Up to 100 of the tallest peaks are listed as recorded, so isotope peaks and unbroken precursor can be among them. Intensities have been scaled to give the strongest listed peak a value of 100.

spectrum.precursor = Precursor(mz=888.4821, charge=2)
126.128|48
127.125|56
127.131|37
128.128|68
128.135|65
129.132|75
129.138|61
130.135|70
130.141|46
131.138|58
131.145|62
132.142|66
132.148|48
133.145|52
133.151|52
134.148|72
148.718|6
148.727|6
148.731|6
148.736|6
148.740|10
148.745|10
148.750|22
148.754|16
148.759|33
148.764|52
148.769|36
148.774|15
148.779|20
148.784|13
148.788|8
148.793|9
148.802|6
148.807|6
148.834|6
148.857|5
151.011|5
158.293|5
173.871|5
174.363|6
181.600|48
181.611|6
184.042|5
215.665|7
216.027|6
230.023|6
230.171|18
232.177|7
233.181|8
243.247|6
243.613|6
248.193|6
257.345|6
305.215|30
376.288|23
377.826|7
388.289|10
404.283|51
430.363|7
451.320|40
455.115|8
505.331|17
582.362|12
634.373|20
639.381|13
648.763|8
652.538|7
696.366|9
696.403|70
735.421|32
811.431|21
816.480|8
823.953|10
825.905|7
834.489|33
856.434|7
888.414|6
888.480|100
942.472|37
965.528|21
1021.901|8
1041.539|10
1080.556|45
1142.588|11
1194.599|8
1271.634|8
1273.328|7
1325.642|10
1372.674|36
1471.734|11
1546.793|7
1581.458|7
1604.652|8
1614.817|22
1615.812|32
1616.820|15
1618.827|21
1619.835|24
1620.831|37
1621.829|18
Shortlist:
1) (+304.21)-VTETVMN(+0.98)GGMK(+304.21): 99%
Elemental formula: C63[13C]14H132N14[15N]4O24S2; Precursor error: +2.4 ppm; Share of listed intensity explained: 68%; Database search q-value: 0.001; Taxon: Mus musculus; Observed mass: 1774.950 Da; Residues whose order the peaks leave open: none
Ion assignments: reporter ion 126.128; reporter ion 127.125; reporter ion 127.131; reporter ion 128.128; reporter ion 128.135; reporter ion 129.132; reporter ion 129.138; reporter ion 130.135; reporter ion 130.141; reporter ion 131.138; reporter ion 131.145; reporter ion 132.142; reporter ion 132.148; reporter ion 133.145; reporter ion 133.151; reporter ion 134.148; cleaved tag 305.215; a1 376.288; b1 404.283; y1 451.320; b2 505.331; y2 582.362; b3 634.373; y3 639.381; y4 696.403; b4 735.421; y5 811.431; b5-H2O 816.480; b5 834.489; prec++ 888.480; y6 942.472; b6 965.528; y7 1041.539; b7 1080.556; y8 1142.588; b9 1194.599; y9 1271.634; b10 1325.642; y10 1372.674

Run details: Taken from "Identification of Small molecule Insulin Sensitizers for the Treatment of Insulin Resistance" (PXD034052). Origin (species): Mus musculus. Recorded for this sample: multiplex: pooled TMTpro-16plex channels of mixed experimental conditions. Proteolysis was carried out with trypsin. The instrument in this experiment was Orbitrap Eclipse; ions were fragmented by HCD.